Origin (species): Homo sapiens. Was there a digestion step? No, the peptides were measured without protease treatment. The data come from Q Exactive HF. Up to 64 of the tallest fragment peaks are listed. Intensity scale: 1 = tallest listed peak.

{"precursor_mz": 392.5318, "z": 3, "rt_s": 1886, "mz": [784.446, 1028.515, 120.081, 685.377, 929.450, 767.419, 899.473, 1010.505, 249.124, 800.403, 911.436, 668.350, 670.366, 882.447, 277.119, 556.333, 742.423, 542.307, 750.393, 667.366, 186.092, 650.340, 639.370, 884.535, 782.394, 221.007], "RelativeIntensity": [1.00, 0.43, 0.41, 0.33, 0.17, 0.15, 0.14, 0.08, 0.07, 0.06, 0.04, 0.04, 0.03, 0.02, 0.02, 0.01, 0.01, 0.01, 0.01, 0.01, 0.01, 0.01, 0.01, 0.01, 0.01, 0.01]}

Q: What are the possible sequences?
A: FEDPQRREV (99%)

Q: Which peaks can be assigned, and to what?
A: 120.081 (imm(F)) | 249.124 (a2) | 277.119 (b2) | 542.307 (y4-NH3) | 667.366 (int PQRRE) | 670.366 (y5-NH3) | 767.419 (y6-NH3) | 784.446 (y6) | 882.447 (y7-NH3) | 899.473 (y7) | 1010.505 (y8-H2O) | 1028.515 (y8)